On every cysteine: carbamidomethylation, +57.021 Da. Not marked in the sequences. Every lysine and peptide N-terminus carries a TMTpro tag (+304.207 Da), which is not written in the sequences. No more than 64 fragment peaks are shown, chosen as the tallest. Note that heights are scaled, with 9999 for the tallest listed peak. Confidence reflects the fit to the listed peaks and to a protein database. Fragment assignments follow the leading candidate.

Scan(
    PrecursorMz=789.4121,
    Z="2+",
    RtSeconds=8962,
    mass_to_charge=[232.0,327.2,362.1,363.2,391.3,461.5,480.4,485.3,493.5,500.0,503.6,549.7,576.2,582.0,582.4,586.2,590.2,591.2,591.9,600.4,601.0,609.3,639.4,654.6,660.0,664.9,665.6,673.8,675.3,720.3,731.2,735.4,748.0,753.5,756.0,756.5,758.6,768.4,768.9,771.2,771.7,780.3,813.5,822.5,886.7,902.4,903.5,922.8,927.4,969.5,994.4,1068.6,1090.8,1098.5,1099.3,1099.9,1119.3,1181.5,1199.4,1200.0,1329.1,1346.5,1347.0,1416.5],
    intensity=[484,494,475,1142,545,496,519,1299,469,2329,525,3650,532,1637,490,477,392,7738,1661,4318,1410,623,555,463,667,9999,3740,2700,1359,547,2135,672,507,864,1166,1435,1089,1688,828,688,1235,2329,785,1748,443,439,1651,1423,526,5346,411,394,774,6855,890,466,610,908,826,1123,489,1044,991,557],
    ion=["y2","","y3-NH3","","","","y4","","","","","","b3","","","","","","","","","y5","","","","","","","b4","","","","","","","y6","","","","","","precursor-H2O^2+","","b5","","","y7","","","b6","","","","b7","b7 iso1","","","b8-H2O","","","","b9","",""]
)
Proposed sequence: AAEVFFETFNV (99%)
Error: -0.1 ppm; Backbone bonds with an ion: 6 of 10; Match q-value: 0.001; Observed mass: 1576.810 Da; Specificity: one end was not made by the enzyme; Order not fixed by the main ion series: A1-E3, T8-F9, N10-V11

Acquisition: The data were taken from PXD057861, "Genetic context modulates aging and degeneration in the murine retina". Species sampled: Mus musculus. Sample conditions: material: retina; mixed conditions: nine mouse strains at 4, 12 and 18 months, both sexes, plus pooled carrier channel. Digested with trypsin. How were the spectra acquired? On Orbitrap Eclipse, using CID. Fragments were measured at unit resolution, so match them within 0.5 m/z.